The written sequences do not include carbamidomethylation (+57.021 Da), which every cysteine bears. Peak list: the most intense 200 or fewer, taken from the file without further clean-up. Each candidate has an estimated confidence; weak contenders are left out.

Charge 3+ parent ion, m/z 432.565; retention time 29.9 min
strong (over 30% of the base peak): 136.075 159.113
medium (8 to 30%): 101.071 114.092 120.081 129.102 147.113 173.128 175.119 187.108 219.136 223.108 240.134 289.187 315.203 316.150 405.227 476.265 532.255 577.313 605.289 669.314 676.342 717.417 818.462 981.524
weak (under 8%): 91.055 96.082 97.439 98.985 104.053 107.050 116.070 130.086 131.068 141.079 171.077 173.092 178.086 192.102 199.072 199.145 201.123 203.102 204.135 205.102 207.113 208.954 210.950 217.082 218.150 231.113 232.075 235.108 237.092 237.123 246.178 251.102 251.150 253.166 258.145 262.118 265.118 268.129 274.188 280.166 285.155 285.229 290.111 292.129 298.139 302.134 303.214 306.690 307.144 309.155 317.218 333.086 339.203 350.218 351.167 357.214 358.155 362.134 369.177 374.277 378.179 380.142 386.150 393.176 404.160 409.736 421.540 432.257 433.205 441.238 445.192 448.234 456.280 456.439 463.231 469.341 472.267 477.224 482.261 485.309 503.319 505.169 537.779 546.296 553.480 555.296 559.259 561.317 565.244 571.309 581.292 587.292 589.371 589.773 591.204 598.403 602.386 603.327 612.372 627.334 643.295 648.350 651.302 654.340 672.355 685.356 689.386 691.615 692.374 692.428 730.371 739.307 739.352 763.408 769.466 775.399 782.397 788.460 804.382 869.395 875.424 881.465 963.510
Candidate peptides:
1. SVGAYTDVEKVK - 0.99
Mods: none
Elemental formula: C57H94N14O20
Calculated monoisotopic mass: 1294.6769 Da
Matched intensity: 39%
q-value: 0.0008
Protein: Large ribosomal subunit protein uL4 C-terminal domain-containing protein (LOC112276489, A0A2K1IFD8)
Residues: 231-242
Measured neutral mass: 1294.673 Da
Marked peaks: {"147.113": "y(1)", "374.277": "y(3)", "503.319": "y(4)", "602.386": "y(5)", "717.417": "y(6)", "818.462": "y(7)", "409.736": "y(7)(2+)", "981.524": "y(8)", "555.296": "y(10)(2+)", "187.108": "b(2)", "129.102": "y(1)-H2O", "130.086": "y(1)-NH3", "485.309": "y(4)-H2O", "963.510": "y(8)-H2O", "482.261": "y(8)-H2O(2+)", "159.113": "a(2)", "648.350": "parent(2+)", "292.129": "internal GAY", "298.139": "internal TDV-H2O", "316.150": "internal TDV", "339.203": "internal VEK-H2O", "357.214": "internal VEK", "362.134": "internal YTD-H2O", "380.142": "internal YTD", "393.176": "internal GAYT", "445.192": "internal TDVE", "456.280": "internal VEKV", "136.075": "Imm-Y"}

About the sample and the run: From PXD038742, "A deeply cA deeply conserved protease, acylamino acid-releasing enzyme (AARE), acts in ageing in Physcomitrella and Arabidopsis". Conditions of this sample: organism: Physcomitrella patens. The protein sample was treated with trypsin for digestion. Instrument of acquisition: Q Exactive.